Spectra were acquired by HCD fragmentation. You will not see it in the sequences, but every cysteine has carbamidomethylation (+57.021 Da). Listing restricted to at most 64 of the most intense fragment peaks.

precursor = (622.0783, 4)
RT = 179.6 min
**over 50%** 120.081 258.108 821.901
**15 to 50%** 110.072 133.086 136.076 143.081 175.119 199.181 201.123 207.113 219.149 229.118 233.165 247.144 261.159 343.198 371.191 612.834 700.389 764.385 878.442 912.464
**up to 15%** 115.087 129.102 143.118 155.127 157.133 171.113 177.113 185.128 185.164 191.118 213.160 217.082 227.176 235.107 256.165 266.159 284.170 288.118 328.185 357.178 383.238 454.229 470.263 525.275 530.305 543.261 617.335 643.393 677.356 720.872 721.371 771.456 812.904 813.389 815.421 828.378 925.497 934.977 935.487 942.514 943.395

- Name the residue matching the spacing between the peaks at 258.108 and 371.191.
  A difference of 113.083 is observed; it matches leucine or isoleucine (L/I), residue mass 113.084.

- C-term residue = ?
  Arginine [R].

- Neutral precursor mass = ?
  Evaluating 4 × (m/z − 1.00728) gives 2484.284 Da.

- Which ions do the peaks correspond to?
  imm(H): 110.072
a2: 115.087
imm(F): 120.081
b2: 143.081
y1: 175.119
internal IV-CO: 185.164
internal LI-CO: 199.181
internal DI-CO: 201.123
internal IV: 213.160
internal SE: 217.082
internal VF-CO: 219.149
internal LI: 227.176
internal DI: 229.118
internal FL-CO: 233.165
internal VF: 247.144
b3: 258.108
internal FL: 261.159
internal DIV: 328.185
a4: 343.198
b4: 371.191
b5: 470.263
y11++: 612.834
b6: 617.335
y12++: 677.356
y6: 700.389
y13++: 720.872
y13++ isotope: 721.371
y14++: 764.385
y15-H2O++: 812.904
y15-NH3++: 813.389
y7: 815.421
y15++: 821.901
y16++: 878.442
y8: 912.464
y17++: 934.977
y17++ isotope: 935.487

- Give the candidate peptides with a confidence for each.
  AADIVFLIDSSEGVRPDGFAHIR (99%)

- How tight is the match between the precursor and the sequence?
  The computed m/z is 622.0763; the error is therefore +3.2 ppm.